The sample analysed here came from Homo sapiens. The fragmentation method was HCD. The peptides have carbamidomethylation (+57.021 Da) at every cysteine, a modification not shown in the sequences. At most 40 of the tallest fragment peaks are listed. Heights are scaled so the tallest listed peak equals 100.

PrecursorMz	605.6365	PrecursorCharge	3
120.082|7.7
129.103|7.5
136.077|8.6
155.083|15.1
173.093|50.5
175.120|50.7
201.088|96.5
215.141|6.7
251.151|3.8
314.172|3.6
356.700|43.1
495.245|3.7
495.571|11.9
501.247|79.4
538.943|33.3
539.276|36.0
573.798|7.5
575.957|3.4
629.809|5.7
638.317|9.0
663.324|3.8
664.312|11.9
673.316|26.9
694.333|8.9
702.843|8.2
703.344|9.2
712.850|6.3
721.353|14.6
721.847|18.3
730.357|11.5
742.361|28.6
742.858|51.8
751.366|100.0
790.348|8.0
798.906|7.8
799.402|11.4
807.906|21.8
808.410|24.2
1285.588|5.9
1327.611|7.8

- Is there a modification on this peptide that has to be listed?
  Nope.

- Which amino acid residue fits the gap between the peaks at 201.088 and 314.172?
  The gap amounts to 113.084; the matching residue is leucine or isoleucine (L/I) at residue mass 113.084.

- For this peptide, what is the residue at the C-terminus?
  Arginine [R].

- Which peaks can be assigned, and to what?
  120.08 = Imm-F; 136.08 = Imm-Y; 173.09 = a(2); 175.12 = y(1); 201.09 = b(2); 314.17 = b(3); 356.70 = y(5)^2+; 501.25 = y(11)^3+; 538.94 = y(12)^3+; 539.28 = y(12)^3+ 13C; 573.80 = y(8)^2+; 629.81 = y(9)-NH3^2+; 638.32 = y(9)^2+; 694.33 = y(10)-NH3^2+; 702.84 = y(10)^2+; 703.34 = y(10)^2+ 13C; 742.36 = y(11)-H2O^2+; 742.86 = y(11)-NH3^2+; 751.37 = y(11)^2+; 798.91 = y(12)-H2O^2+; 799.40 = y(12)-NH3^2+; 807.91 = y(12)^2+; 808.41 = y(12)^2+ 13C

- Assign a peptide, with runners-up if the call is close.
  * AELPEEYRDFYARR	firm, 99%